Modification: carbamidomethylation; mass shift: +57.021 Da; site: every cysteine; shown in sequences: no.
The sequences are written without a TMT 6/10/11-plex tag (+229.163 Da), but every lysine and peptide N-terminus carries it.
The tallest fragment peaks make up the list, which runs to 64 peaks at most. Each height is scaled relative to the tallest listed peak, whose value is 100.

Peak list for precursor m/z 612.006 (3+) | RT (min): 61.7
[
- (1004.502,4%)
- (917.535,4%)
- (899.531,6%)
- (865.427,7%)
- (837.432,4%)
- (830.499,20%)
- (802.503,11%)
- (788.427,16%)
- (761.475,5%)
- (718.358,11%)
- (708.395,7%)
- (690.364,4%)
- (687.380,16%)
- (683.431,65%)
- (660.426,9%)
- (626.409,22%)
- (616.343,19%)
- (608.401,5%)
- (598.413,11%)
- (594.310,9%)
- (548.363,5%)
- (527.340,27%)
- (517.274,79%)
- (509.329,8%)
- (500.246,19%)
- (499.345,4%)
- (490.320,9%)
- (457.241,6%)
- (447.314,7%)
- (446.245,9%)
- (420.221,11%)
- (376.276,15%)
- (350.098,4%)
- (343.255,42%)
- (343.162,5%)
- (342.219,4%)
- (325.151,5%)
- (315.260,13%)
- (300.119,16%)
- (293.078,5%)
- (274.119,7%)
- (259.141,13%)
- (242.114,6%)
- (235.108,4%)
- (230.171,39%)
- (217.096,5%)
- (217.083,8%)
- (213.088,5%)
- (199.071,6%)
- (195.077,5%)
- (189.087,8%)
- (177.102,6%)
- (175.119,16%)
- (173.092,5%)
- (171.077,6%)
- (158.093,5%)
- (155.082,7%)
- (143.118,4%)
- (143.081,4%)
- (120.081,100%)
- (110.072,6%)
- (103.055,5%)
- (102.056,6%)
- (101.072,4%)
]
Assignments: 175.119: y1+ +R, 420.221: y4+ +GST, 517.274: y5+ +P, 259.141: y5++, 616.343: y6+ +V, 687.380: y7+ +A, 788.427: y8+ +T, 1004.502: y10+ +SE, 343.255: b1+ +L, 527.340: b3+ +PS, 626.409: b4+ +V, 683.431: b5+ +G, 830.499: b6+ +F, 917.535: b7+ +S, 158.093: y1-NH3+, 500.246: y5-NH3+, 509.329: b3-H2O+, 608.401: b4-H2O+, 315.260: a1+, 499.345: a3+, 598.413: a4+, 802.503: a6+, 155.082: int(PG), 171.077: int(ST-H2O), 173.092: int(TA), 189.087: int(ST), 199.071: int(SE-H2O), 217.083: int(SE), 217.096: int(FS-H2O), 235.108: int(FS), 242.114: int(PGS), 343.162: int(PGST), 102.056: imm(E), 120.081: imm(F), 230.171: cleaved tag
Potential peptides:
1. LPSVGFSETAVPGSTR (prob. 99%)
Theoretical neutral mass: 1832.9835 Da; From protein: Periaxin (Prx, O55103); Position in protein: 1367-1382

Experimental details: organism=Mus musculus. The sample: material: skeletal muscle. For digestion, trypsin was used. Instrument of acquisition: Q Exactive HF.